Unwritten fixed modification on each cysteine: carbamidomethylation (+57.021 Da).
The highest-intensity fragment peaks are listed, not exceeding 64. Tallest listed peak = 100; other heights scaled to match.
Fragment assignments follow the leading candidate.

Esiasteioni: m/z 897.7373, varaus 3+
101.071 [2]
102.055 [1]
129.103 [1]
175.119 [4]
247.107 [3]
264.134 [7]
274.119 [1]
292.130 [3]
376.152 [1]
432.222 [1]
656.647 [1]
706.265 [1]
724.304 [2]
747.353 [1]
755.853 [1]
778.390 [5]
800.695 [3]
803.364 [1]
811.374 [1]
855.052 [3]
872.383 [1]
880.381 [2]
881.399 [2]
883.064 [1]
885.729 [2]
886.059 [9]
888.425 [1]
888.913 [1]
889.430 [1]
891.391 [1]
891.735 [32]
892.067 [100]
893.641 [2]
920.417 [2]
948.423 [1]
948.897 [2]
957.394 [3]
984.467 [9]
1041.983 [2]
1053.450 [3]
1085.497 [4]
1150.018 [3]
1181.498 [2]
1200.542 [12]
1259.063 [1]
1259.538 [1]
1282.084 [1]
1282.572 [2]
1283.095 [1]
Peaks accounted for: p-NH3+++ (892.07), p-H2O+++ (891.74), y19++ (1200.54), y15++ (984.47), a2 (264.13), y6 (778.39), y17++ (1085.50), y1 (175.12), b2 (292.13), y20+++ (855.05), y8 (1053.45), y19+++ (800.70), y18++ (1150.02), b15-NH3++ (948.90), y9 (1181.50), a1 (101.07), y14++ (920.42), y16++ (1041.98), b14-NH3++ (891.39), b6-H2O (706.27), imm E (102.06), b2-H2O (274.12), y3 (432.22), b12++ (755.85), b13-NH3++ (811.37), b3-NH3 (376.15), y20++ (1282.08)
Leading candidate: QYTESDKRTCLQQCDSMKQER
Posterior probability: 99%
Mods: only the fixed ones; Monoisotopic mass: 2690.1847 Da; Error: +2.0 ppm; Bonds covered: 12 of 20; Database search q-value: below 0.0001

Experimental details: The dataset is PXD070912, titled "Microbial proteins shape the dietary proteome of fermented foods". Metaproteomic survey of 17 fermented foods, each analysed in triplicate, to measure how much microbial protein contributes to the food proteome. This subset holds three tempeh runs. The sample: material: tempeh; extract: SDS lysate, S-Trap tryptic peptides. The proteins were cleaved with trypsin. Tandem mass spectra were obtained on Orbitrap Exploris 480 by means of HCD fragmentation.